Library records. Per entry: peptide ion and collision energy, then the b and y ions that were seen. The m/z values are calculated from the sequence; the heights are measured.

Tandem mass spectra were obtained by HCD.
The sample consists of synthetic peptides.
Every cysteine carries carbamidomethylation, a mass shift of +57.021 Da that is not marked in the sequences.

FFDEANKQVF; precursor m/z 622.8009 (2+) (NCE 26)
166.09	78	y1+
265.15	29	y2+
295.14	40	b2+
393.21	3	y3+
410.17	17	b3+
426.70	2	b7++
490.73	40	b8++
521.31	8	y4+
539.21	3	b4+
540.26	19	b9++
549.27	4	y9++
610.25	5	b5+
635.35	10	y5+
706.39	14	y6+
724.29	7	b6+
835.43	11	y7+
852.39	30	b7+
950.46	74	y8+
980.45	100	b8+
1079.52	49	b9+
1097.53	11	y9+

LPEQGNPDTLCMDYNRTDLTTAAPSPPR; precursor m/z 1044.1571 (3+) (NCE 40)
175.12	48	y1+
211.14	40	b2+
340.19	22	b3+
369.22	39	y3+
525.27	10	b5+
553.31	38	y5+
624.35	22	y6+
639.31	14	b6+
796.43	14	y8+
830.43	100	y15++
897.48	19	y9+
953.46	23	y17++
1010.56	72	y10+
1033.48	18	y18++
1090.02	19	y19++
1125.59	13	y11+
1140.54	82	y20++
1226.64	19	y12+
1246.58	83	y22++
1332.11	21	y24++

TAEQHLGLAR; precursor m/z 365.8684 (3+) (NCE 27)
173.09	32	b2+
175.12	13	y1+
246.16	11	y2+
265.18	1	y5++
284.13	2	b5++
302.13	1	b3+
333.71	51	y6++
359.24	8	y3+
369.18	1	b7++
397.74	8	y7++
416.26	100	y4+
425.72	1	b8++
430.19	1	b4+
462.26	24	y8++
497.78	58	y9++
529.35	69	y5+
567.25	3	b5+
666.40	45	y6+
737.36	1	b7+
794.46	8	y7+
923.51	1	y8+

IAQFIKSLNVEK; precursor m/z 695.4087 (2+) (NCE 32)
147.11	47	y1+
185.13	39	b2+
276.16	28	y2+
313.19	77	b3+
375.22	11	y3+
409.24	3	y7++
460.26	48	b4+
465.78	2	y8++
489.27	20	y4+
508.30	3	b9++
539.32	30	y9++
573.34	16	b5+
602.35	16	y5+
603.35	46	y10++
638.87	100	y11++
689.38	70	y6+
701.43	2	b6+
788.47	10	b7+
817.48	93	y7+
901.55	7	b8+
930.56	82	y8+
1015.59	20	b9+
1077.63	87	y9+
1114.66	13	b10+
1205.69	20	y10+
1243.70	6	b11+
1276.73	6	y11+

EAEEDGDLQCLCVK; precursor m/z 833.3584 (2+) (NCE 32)
147.11	51	y1+
201.09	57	b2+
246.18	25	y2+
330.13	24	b3+
406.21	100	y3+
459.17	7	b4+
519.30	45	y4+
679.33	85	y5+
807.39	53	y6+
920.47	55	y7+
1035.50	20	y8+
1092.52	67	y9+
1207.54	64	y10+
1336.59	32	y11+
1465.63	14	y12+

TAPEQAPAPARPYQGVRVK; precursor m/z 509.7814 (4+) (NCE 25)
147.11	1	y1+
173.09	24	b2+
270.14	1	b3+
399.19	1	b4+
424.25	27	y11+++
425.25	1	y7++
480.28	19	y13+++
503.96	6	y14+++
527.25	4	b5+
546.65	3	y15+++
551.83	1	y9++
558.37	2	y5+
587.35	3	y10++
589.66	2	y16+++
598.28	6	b6+
622.01	100	y17+++
635.87	57	y11++
645.69	1	y18+++
671.39	6	y12++
719.92	32	y13++
755.44	5	y14++
819.47	5	y15++
883.99	1	y16++

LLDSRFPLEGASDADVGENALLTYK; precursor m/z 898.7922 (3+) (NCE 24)
147.11	7	y1+
227.18	10	b2+
310.18	14	y2+
342.20	4	b3+
411.22	33	y3+
429.23	1	b4+
471.77	2	b8++
524.31	19	y4+
536.30	4	b9++
554.31	6	y10++
564.81	10	b10++
585.34	9	b5+
600.32	14	b11++
611.82	1	y11++
637.39	9	y5+
643.84	8	b12++
647.34	2	y12++
701.35	18	b13++
708.43	7	y6+
732.40	17	b6+
736.87	15	b14++
748.37	3	y14++
794.39	40	b15++
812.40	2	y16++
822.47	14	y7+
829.46	3	b7+
843.92	17	b16++
872.43	5	b17++
876.92	2	y17++
936.95	3	b18++
942.54	13	b8+
951.51	15	y8+
981.99	4	y19++
993.97	2	b19++
1008.54	100	y9+
1029.49	11	b20++
1055.52	1	y20++
1071.58	19	b9+
1086.03	6	b21++
1107.60	23	y10+
1128.60	7	b10+
1133.57	1	y21++
1142.58	4	b22++
1177.09	2	y22++
1193.10	1	b23++
1199.64	14	b11+
1222.63	24	y11+
1234.60	7	y23++
1286.67	4	b12+
1291.14	1	y24++
1293.67	10	y12+
1401.70	3	b13+
1408.70	6	y13+
1472.74	3	b14+
1495.73	6	y14+
1587.76	6	b15+
1623.79	1	y16+
1686.83	1	b16+

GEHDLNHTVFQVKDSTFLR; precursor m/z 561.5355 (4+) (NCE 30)
175.12	22	y1+
187.07	25	b2+
324.13	14	b3+
402.18	26	b7++
433.74	10	y7++
435.27	12	y3+
439.16	7	b4+
452.70	29	b8++
502.23	24	b9++
526.62	20	y13+++
536.32	14	y4+
540.93	16	b14+++
547.30	55	y9++
552.24	11	b5+
575.77	20	b10++
620.84	46	y10++
623.35	42	y5+
639.80	31	b11++
640.67	17	y16+++
666.28	14	b6+
670.37	92	y11++
686.36	47	y17+++
689.33	27	b12++
690.34	21	b18+++
720.90	49	y12++
738.38	100	y6+
789.43	10	y13++
866.47	31	y7+

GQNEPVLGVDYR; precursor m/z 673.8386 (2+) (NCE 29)
175.12	3	y1+
186.09	30	b2+
300.13	16	b3+
338.18	38	y2+
361.70	1	y6++
429.17	17	b4+
453.21	10	y3+
459.76	14	y8++
524.28	1	y9++
526.23	1	b5+
552.28	3	y4+
609.30	34	y5+
625.29	3	b6+
645.33	1	y11++
722.38	22	y6+
738.38	4	b7+
795.40	1	b8+
821.45	6	y7+
894.47	1	b9+
918.50	100	y8+
1009.49	1	b10+
1047.55	8	y9+
1161.59	15	y10+
1172.56	1	b11+